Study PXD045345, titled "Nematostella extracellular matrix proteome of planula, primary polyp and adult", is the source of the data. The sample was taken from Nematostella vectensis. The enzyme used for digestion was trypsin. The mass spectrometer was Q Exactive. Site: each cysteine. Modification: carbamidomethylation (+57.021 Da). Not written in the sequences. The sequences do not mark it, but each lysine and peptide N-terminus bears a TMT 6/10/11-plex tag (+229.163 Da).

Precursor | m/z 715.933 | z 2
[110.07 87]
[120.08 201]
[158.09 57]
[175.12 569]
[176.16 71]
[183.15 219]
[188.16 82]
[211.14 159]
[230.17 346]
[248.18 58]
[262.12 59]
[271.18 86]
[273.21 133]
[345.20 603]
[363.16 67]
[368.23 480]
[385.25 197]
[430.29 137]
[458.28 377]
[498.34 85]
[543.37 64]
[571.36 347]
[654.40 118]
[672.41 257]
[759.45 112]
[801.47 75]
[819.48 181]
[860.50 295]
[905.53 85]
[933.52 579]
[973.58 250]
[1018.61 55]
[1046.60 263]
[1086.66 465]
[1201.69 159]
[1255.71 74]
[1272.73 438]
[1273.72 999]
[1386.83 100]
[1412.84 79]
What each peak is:
ion	m/z
y1 +R	175.12
y3 +PI	385.25
y4 +L	498.34
y6 +FN	759.45
y7 +T	860.50
y8 +I	973.58
y9 +L	1086.66
b1 +D	345.20
b2 +L	458.28
b3 +I	571.36
b4 +T	672.41
b5 +F	819.48
b6 +N	933.52
b7 +L	1046.60
y1-17	158.09
y2-17	271.18
y3-17	368.23
b4-18	654.40
b5-18	801.47
a2	430.29
a3	543.37
a6	905.53
a7	1018.61
int LP-28	183.15
int LP	211.14
int FN	262.12
int TFN	363.16
immonium F	120.08
tag ion	230.17
Assignment: DLITFNLPIR (99%)
Formula: C64[13C]4H112N15[15N]O17; Share of listed intensity explained: 75%; Protein: Calx-beta domain-containing protein (NEMVEDRAFT_v1g107201, A7S789); Organism: Nematostella vectensis; Neutral mass: 1429.851 Da; Stretches of unproven order: P8-I9